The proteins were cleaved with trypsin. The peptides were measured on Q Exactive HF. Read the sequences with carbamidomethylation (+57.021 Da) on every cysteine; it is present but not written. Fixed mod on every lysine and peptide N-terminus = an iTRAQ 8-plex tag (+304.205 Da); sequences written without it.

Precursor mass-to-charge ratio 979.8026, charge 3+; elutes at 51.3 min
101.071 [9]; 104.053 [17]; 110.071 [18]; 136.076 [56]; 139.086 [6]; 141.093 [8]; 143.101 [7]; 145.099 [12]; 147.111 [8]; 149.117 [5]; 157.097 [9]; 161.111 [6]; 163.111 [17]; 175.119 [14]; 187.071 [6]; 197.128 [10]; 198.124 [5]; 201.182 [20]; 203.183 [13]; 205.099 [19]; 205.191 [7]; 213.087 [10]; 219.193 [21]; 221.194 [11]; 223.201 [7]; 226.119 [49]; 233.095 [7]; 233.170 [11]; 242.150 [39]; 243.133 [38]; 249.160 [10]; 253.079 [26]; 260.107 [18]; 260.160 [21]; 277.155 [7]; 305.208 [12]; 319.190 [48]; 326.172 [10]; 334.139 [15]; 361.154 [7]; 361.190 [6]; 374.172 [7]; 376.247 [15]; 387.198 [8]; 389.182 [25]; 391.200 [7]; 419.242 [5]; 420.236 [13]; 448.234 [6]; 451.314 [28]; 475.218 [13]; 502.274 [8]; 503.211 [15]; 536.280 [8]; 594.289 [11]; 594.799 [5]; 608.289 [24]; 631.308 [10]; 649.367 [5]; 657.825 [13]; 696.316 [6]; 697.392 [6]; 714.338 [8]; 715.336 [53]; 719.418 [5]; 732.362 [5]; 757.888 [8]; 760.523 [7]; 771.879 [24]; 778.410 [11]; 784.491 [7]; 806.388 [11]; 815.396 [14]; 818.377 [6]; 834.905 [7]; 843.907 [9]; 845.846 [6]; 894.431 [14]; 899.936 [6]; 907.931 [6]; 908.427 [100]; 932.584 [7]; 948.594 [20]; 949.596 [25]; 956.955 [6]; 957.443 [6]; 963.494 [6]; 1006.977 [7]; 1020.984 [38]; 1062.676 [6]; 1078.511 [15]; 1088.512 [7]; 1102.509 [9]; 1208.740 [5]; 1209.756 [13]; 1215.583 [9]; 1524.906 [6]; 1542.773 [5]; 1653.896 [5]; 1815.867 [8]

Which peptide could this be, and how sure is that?
1) ACIEGGADHVDISGEPQYLETMQL, 99%

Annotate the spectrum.
260.160	y2
391.200	y3
376.247	b1
536.280	b2
649.367	b3
778.410	b4
963.494	b7
1078.511	b8
1215.583	b9
608.289	b9++
657.825	b10++
715.336	b11++
771.879	b12++
815.396	b13++
843.907	b14++
1815.867	b15
908.427	b15++
956.955	b16++
1020.984	b17++
1102.509	b18++
242.150	y2-H2O
243.133	y2-NH3
374.172	y3-NH3
475.218	y4-NH3
806.388	b13-H2O++
834.905	b14-H2O++
187.071	int(EG)
198.124	int(PQ-CO)
205.099	int(TM-CO)
226.119	int(PQ)
233.095	int(TM)
249.160	int(YL-CO)
260.107	int(MQ)
277.155	int(YL)
361.154	int(TMQ)
389.182	int(PQY)
631.308	int(PQYLE)
101.071	Imm-Q
104.053	Imm-M
110.071	Imm-H
136.076	Imm-Y

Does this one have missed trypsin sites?
The peptide contains none.

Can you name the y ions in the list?
y2 and y3.